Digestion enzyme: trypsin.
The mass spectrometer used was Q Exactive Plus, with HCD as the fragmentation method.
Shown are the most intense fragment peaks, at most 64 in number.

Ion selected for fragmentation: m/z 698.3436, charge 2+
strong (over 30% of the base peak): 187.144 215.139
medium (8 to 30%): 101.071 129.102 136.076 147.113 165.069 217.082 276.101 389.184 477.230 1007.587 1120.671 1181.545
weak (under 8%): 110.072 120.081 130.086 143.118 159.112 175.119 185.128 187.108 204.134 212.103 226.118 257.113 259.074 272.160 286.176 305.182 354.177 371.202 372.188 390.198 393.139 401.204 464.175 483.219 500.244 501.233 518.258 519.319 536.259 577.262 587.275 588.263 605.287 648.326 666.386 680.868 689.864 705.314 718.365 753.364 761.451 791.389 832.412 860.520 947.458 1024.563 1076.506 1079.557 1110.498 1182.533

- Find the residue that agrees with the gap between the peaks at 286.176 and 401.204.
  They sit 115.028 apart, and that matches aspartate (D) (residue mass 115.027).

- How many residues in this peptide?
  A total of 11 residues.

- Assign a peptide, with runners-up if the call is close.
  TLADYNIQK(+114.04)ES, probability 99%

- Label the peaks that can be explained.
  {"101.071": "immonium Q", "136.076": "immonium Y", "185.128": "int LA", "187.144": "a2", "215.139": "b2", "217.082": "y2-18", "286.176": "b3", "354.177": "int K(+114.04)E-18", "371.202": "int QK(+114.04)", "372.188": "int K(+114.04)E", "393.139": "int DYN", "401.204": "b4", "464.175": "int ADYN", "477.230": "y3", "500.244": "int QK(+114.04)E", "587.275": "y4-18", "588.263": "y4-17", "605.287": "y4", "718.365": "y5", "791.389": "b7", "832.412": "y6", "1110.498": "y8", "1181.545": "y9"}

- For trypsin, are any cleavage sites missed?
  None.

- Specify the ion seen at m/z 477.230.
  m/z 477.230 is identified as y3, representing the last 3 residues (KES), charge 1+.

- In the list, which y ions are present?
  y3, y4, y5, y6, y8 and y9.

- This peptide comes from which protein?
  Ubiquitin-ribosomal protein eL40z fusion protein (RPL40A, B9DHA6), residues 55 to 65 (other genes whose proteins hold it: 35).